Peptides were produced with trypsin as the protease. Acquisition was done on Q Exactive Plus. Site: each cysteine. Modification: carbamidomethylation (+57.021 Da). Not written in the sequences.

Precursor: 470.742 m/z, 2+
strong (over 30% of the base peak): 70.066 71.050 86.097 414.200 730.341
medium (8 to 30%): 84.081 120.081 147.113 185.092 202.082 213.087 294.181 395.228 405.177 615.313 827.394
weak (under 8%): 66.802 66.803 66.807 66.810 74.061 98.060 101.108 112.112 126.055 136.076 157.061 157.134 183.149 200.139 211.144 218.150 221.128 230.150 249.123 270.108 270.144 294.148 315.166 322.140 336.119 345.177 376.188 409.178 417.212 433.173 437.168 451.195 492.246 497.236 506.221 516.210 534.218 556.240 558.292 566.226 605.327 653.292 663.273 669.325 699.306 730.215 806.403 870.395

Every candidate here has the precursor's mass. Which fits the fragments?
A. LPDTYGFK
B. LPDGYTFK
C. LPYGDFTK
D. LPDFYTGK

The answer is LPDGYTFK, option B. b and y ions with a match: 7 for A, 9 for B, 6 for C and 6 for D.

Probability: 0.99
What each peak is: 147.11 [y1], 294.18 [y2], 395.23 [y3], 558.29 [y4], 615.31 [y5], 730.34 [y6], 827.39 [y7], 414.20 [y7 2+], 211.14 [b2], 183.15 [a2], 185.09 [PD-CO internal], 213.09 [PD internal], 221.13 [TF-CO internal], 249.12 [TF internal], 270.11 [PDG internal], 322.14 [GYT internal], 336.12 [DGY internal], 433.17 [PDGY internal], 437.17 [DGYT internal], 534.22 [PDGYT internal], 70.07 [immonium P], 74.06 [immonium T], 84.08 [immonium K-NH3], 86.10 [immonium L/I], 101.11 [immonium K], 120.08 [immonium F], 136.08 [immonium Y]